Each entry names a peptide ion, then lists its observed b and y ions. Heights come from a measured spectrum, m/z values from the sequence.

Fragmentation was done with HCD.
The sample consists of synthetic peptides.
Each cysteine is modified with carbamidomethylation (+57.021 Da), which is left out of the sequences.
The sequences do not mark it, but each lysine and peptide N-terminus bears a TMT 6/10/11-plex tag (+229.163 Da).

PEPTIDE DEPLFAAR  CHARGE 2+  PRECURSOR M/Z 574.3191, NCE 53
175.119  79 <y1>
246.156  10 <y2>
317.193  8 <y3>
345.197  100 <b1>
464.262  5 <y4>
474.240  90 <b2>
571.292  44 <b3>
577.346  2 <y5>
674.398  8 <y6>
684.377  16 <b4>
803.441  6 <y7>
831.445  1 <b5>

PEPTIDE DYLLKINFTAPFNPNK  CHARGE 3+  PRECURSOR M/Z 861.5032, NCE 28
294.189  2 <y3(2+)>
345.197  6 <b1>
351.211  2 <y4(2+)>
376.276  7 <y1>
473.271  22 <y6(2+)>
490.319  2 <y2>
508.260  3 <b2>
508.790  6 <y7(2+)>
546.347  13 <b5(2+)>
587.371  38 <y3>
602.889  16 <b6(2+)>
621.345  3 <b3>
659.910  21 <b7(2+)>
701.414  10 <y4>
733.445  23 <b8(2+)>
734.429  4 <b4>
783.968  35 <b9(2+)>
819.487  100 <b10(2+)>
868.013  3 <b11(2+)>
925.040  3 <y12(2+)>
941.548  7 <b12(2+)>
945.536  44 <y6>
981.582  3 <y13(2+)>
998.569  17 <b13(2+)>
1016.573  10 <y7>
1038.125  2 <y14(2+)>
1117.620  4 <y8>
1119.656  2 <y15(2+)>
1264.689  2 <y9>
1378.732  1 <y10>
1637.967  2 <b10>

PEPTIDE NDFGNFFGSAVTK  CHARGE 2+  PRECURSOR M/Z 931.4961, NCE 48
344.213  37 <b1>
376.276  25 <y1>
459.240  100 <b2>
477.323  20 <y2>
576.392  4 <y3>
606.308  14 <b3>
647.429  3 <y4>
663.330  12 <b4>
734.461  1 <y5>
777.373  27 <b5>
791.482  3 <y6>
924.441  7 <b6>
938.551  1 <y7>
1071.510  1 <b7>
1128.531  1 <b8>

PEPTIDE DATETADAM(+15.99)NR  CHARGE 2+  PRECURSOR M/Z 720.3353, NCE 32
175.119  13 <y1>
345.197  20 <b1>
416.234  7 <b2>
507.234  33 <y4>
517.282  13 <b3>
646.325  20 <b4>
747.372  13 <b5>
818.409  13 <b6>
933.436  100 <b7>
1004.473  20 <b8>
1095.474  13 <y10>

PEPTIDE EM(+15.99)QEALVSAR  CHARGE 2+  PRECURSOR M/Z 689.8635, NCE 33
175.119  100 <y1>
246.156  13 <y2>
333.188  22 <y3>
359.213  73 <b1>
432.257  12 <y4>
506.248  8 <b2>
545.341  7 <y5>
616.378  46 <y6>
634.307  5 <b3>
745.420  9 <y7>
763.349  10 <b4>
834.386  16 <b5>
873.479  10 <y8>
947.471  16 <b6>
1020.514  5 <y9>
1046.539  9 <b7>
1133.571  3 <b8>
1204.608  3 <b9>

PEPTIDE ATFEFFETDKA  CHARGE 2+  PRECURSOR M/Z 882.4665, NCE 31
301.207  49 <b1>
402.255  15 <b2>
447.313  100 <y2>
549.323  15 <b3>
663.387  20 <y4>
678.366  36 <b4>
792.430  23 <y5>
825.434  23 <b5>
939.498  19 <y6>
1086.567  18 <y7>
1101.545  16 <b7>
1215.609  12 <y8>
1317.620  36 <b9>
1463.726  21 <y10>

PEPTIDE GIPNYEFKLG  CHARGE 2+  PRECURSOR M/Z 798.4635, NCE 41
287.192  100 <b1>
400.276  53 <b2>
497.328  1 <b3>
546.381  15 <y3>
611.371  10 <b4>
693.450  18 <y4>
704.405  5 <b8(2+)>
760.948  1 <b9(2+)>
774.435  5 <b5>
822.492  8 <y5>
903.477  10 <b6>
985.556  5 <y6>
1050.546  3 <b7>
1099.599  3 <y7>
1196.651  16 <y8>

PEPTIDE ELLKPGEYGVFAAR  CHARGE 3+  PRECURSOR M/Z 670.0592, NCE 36
175.119  46 <y1>
246.156  3 <y2>
317.193  4 <y3>
359.213  34 <b1>
464.262  6 <y4>
471.823  77 <b4(2+)>
520.349  2 <b5(2+)>
533.769  2 <y10(2+)>
548.860  6 <b6(2+)>
563.330  2 <y5>
585.381  25 <b3>
613.381  25 <b7(2+)>
620.352  10 <y6>
694.913  11 <b8(2+)>
712.398  17 <y11(2+)>
723.424  50 <b9(2+)>
768.940  12 <y12(2+)>
772.958  47 <b10(2+)>
783.415  23 <y7>
825.482  20 <y13(2+)>
846.492  27 <b11(2+)>
882.011  16 <b12(2+)>
912.457  4 <y8>
917.529  15 <b13(2+)>
942.639  6 <b4>
969.479  9 <y9>
1066.532  100 <y10>
1388.819  2 <b8>
1423.790  2 <y11>
1536.874  1 <y12>

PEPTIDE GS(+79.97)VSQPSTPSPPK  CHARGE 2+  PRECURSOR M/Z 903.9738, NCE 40
287.192  16 <b1>
376.276  69 <y1>
454.190  6 <b2>
473.328  34 <y2>
553.258  1 <b3>
570.381  100 <y3>
657.413  11 <y4>
754.466  29 <y5>
768.349  6 <b5>
855.514  12 <y6>
1039.599  15 <y8>

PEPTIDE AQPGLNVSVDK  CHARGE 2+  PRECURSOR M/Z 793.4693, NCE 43
301.207  100 <b1>
376.276  67 <y1>
429.266  68 <b2>
491.303  15 <y2>
526.319  2 <b3>
583.340  10 <b4>
590.371  8 <y3>
677.403  16 <y4>
696.424  5 <b5>
776.472  5 <y5>
810.467  10 <b6>
890.514  4 <y6>
909.536  3 <b7>
996.568  2 <b8>
1003.599  2 <y7>
1060.620  2 <y8>
1157.673  8 <y9>
1210.663  1 <b10>

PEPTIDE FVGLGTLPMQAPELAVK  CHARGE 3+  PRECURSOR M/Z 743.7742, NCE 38
376.276  64 <y1>
377.239  11 <b1>
443.284  13 <y6(2+)>
475.344  58 <y2>
476.307  14 <b2>
533.328  20 <b3>
546.381  56 <y3>
646.413  23 <b4>
659.465  38 <y4>
703.434  28 <b5>
788.508  14 <y5>
804.482  80 <b6>
885.561  100 <y6>
917.566  82 <b7>
956.598  15 <y7>
1084.656  4 <y8>
1145.659  7 <b9>
1215.697  2 <y9>
1273.718  7 <b10>
1312.750  3 <y10>
1344.755  5 <b11>

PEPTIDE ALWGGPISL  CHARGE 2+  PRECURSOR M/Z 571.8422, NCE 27
132.102  6 <y1>
219.134  48 <y2>
414.291  5 <b2>
429.271  5 <y4>
486.292  2 <y5>
600.371  7 <b3>
657.392  9 <b4>
714.414  100 <b5>
924.550  47 <b7>
1011.582  3 <b8>

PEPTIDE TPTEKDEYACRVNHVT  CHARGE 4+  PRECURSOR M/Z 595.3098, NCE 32
110.071  16 <Imm-H>
120.066  2 <y1>
219.134  5 <y2>
331.218  2 <b1>
508.313  1 <b5(2+)>
603.978  2 <b11(3+)>
630.348  8 <b7(2+)>
637.001  2 <b12(3+)>
675.016  63 <b13(3+)>
683.340  2 <y15(3+)>
711.879  2 <b8(2+)>
720.702  100 <b14(3+)>
753.725  2 <b15(3+)>
1012.020  2 <b13(2+)>